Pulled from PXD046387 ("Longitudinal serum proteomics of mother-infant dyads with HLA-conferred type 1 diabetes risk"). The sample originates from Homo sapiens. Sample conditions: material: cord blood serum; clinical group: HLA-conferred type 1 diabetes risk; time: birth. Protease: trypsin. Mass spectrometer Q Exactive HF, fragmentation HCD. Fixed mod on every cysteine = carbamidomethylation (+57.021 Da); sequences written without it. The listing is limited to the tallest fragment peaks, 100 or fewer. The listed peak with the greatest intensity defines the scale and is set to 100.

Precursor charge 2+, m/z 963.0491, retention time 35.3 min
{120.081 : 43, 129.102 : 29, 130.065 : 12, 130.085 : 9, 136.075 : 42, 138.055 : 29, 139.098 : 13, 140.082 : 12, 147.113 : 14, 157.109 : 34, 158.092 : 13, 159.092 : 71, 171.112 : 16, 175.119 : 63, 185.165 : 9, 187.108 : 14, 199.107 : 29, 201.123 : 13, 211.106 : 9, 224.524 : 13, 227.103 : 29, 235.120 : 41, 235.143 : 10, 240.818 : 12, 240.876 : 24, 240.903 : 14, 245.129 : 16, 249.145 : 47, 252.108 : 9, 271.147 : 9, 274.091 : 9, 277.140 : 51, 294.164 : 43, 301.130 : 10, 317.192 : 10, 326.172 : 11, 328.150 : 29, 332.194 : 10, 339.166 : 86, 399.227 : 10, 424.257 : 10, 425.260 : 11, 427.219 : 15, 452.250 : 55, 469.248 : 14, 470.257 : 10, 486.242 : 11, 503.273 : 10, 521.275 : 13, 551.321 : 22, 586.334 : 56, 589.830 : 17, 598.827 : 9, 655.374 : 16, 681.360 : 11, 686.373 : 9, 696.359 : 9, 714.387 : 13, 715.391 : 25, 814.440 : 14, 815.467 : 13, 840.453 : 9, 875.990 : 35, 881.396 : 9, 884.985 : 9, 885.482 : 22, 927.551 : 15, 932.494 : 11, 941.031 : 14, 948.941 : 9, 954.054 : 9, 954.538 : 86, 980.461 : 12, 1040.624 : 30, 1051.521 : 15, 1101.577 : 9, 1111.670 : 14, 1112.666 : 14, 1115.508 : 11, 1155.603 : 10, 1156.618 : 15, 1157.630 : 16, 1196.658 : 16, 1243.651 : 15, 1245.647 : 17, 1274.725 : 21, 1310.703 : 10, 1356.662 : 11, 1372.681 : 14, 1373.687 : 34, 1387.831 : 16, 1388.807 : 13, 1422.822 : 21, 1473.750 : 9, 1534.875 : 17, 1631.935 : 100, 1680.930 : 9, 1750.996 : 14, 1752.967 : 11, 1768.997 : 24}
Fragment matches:
| m/z | ion |
|---|---|
| 175.119 | y(1) |
| 317.192 | y(3) |
| 503.273 | y(4) |
| 1040.624 | y(9) |
| 1111.670 | y(10) |
| 1274.725 | y(11) |
| 1387.831 | y(12) |
| 1534.875 | y(13) |
| 1631.935 | y(14) |
| 1768.997 | y(15) |
| 884.985 | y(15)++ |
| 294.164 | b(2) |
| 814.440 | b(6) |
| 885.482 | b(7) |
| 1196.658 | b(10) |
| 598.827 | b(10)++ |
| 655.374 | b(11)++ |
| 1422.822 | b(12) |
| 1750.996 | b(15) |
| 875.990 | b(15)++ |
| 157.109 | y(1)-H2O |
| 158.092 | y(1)-NH3 |
| 486.242 | y(4)-NH3 |
| 277.140 | b(2)-NH3 |
| 589.830 | b(10)-H2O++ |
| 954.054 | precursor-H2O++ |
| 954.538 | precursor-NH3++ |
| 171.112 | int PT-CO |
| 199.107 | int PT |
| 235.120 | int HP |
| 245.129 | int PF |
| 521.275 | int PFLY |
| 120.081 | imm F |
| 136.075 | imm Y |
| 159.092 | imm W |
| 1112.666 | y(10) iso1 |
Assignment: RHPFLYAPTILLWAAR
Estimated probability: 0.99
Modifications: none | Formula: C94H141N25O19 | Precursor mass error: +0.0 ppm | Explained intensity: 49% | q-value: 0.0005 | Protein match: Alpha-fetoprotein (AFP, P02771) | Residues: 169-184 | Observed mass: 1924.084 Da